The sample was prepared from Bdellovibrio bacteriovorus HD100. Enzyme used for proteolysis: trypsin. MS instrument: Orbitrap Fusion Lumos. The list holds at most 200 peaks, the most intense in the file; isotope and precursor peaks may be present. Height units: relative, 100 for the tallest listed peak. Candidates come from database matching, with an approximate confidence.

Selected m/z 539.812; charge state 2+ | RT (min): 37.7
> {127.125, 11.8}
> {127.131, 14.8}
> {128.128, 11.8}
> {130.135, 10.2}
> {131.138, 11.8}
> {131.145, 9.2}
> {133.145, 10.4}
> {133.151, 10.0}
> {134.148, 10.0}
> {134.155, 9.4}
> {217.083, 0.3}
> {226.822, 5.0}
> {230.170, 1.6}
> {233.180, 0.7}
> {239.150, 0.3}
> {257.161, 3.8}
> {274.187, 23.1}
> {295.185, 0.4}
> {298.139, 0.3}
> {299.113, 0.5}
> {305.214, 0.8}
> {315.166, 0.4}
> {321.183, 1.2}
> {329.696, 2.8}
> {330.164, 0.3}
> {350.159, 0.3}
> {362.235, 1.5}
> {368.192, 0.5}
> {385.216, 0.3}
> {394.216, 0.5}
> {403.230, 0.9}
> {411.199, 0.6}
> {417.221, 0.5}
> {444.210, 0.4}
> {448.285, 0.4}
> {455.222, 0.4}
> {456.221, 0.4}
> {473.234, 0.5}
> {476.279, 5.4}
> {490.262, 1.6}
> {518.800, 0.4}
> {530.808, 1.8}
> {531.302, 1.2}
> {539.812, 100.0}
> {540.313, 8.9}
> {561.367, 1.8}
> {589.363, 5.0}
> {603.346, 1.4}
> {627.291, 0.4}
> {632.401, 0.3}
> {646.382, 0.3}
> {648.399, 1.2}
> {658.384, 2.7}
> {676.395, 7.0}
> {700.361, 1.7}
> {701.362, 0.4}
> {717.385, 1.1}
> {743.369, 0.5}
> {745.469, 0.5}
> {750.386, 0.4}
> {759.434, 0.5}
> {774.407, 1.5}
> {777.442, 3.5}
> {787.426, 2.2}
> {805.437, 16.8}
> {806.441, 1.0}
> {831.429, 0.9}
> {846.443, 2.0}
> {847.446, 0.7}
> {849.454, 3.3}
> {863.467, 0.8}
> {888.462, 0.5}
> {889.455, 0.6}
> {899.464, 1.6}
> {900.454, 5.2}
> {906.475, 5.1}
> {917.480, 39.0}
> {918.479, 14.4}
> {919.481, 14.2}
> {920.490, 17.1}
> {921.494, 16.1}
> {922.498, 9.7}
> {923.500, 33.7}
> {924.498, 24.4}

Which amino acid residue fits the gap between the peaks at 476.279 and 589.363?
Gap of 113.084 observed, consistent with residue mass 113.084 for leucine or isoleucine (L/I).

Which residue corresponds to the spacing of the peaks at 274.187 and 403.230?
The residue matching the gap of 129.043 is glutamate (E), residue mass 129.043.

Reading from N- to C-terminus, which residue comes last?
Arginine [R].

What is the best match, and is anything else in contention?
[TMTpro]-GNLSEVR (confidence 99%)

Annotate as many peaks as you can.
y2 +VR at 274.187 | y3 +E at 403.230 | y4 +S at 490.262 | y5 +L at 603.346 | y6 +N at 717.385 | b1 +[TMTpro]-G at 362.235 | b2 +N at 476.279 | b3 +L at 589.363 | b4 +S at 676.395 | b5 +E at 805.437 | y2-17 at 257.161 | y3-18 at 385.216 | y4-17 at 473.234 | y6-17 at 700.361 | b4-18 at 658.384 | b5-18 at 787.426 | a2 at 448.285 | a3 at 561.367 | a4 at 648.399 | a5 at 777.442 | precursor-18(2+) at 530.808 | precursor-17(2+) at 531.302 | precursor(2+) at 539.812 | internal-NLS at 315.166 | internal-LSE at 330.164 | internal-NLSE at 444.210 | whole tag at 305.214 | reporter at 127.125 | reporter at 127.131 | reporter at 128.128 | reporter at 130.135 | reporter at 131.138 | reporter at 131.145 | reporter at 133.145 | reporter at 133.151 | reporter at 134.148 | reporter at 134.155 | precursor(2+)+i at 540.313 | y6-17+i at 701.362 | b5+i at 806.441

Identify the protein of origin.
Uncharacterized protein (Bd2726, Q6MJP4), residues 578 to 584.

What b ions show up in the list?
b1, b2, b3, b4 and b5.

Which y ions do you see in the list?
y2, y3, y4, y5 and y6.

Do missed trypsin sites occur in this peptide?
No.